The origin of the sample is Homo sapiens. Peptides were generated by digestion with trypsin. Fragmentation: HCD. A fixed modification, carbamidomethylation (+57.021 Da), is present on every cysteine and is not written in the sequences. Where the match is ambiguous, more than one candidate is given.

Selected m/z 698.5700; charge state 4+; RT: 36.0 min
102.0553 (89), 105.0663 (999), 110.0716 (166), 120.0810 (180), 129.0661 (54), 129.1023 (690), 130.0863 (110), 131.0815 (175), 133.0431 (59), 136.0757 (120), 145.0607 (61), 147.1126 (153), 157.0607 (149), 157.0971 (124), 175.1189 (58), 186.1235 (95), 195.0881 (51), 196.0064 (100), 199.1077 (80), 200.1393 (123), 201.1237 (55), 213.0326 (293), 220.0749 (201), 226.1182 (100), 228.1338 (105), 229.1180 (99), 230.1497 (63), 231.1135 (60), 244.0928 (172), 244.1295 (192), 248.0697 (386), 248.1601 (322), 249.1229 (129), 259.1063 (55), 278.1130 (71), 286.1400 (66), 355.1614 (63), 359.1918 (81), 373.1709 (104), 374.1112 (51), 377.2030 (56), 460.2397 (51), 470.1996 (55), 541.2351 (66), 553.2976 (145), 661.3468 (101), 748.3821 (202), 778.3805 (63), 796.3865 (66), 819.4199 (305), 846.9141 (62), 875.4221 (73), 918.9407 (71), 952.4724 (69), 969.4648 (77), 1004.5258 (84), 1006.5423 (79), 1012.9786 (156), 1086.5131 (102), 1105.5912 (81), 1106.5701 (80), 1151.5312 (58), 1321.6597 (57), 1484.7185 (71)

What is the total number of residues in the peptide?
Residue count: 27.

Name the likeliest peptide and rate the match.
SCSGVEFSTSGHAYTDTGKASGNLETK
Confidence: 0.99

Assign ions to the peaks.
147.11 = y1, 248.16 = y2, 377.20 = y3, 661.35 = y6, 748.38 = y7, 819.42 = y8, 1105.59 = y11, 553.30 = y11++, 1321.66 = y13, 1484.72 = y14, 778.38 = y15++, 846.91 = y16++, 875.42 = y17++, 918.94 = y18++, 969.46 = y19++, 1012.98 = y20++, 1086.51 = y21++, 248.07 = b2, 129.10 = y1-H2O, 130.09 = y1-NH3, 230.15 = y2-H2O, 359.19 = y3-H2O, 374.11 = b4-H2O, 220.07 = a2, 145.06 = int SG, 157.10 = int GV, 186.12 = int GK, 195.09 = int GH, 200.14 = int KA, 201.12 = int VE-CO, 226.12 = int SGV-H2O, 228.13 = int NL, 229.12 = int VE, 244.13 = int SGV, 286.14 = int GVE, 373.17 = int SGVE, 102.06 = imm E, 110.07 = imm H, 120.08 = imm F, 133.04 = imm C(cam), 136.08 = imm Y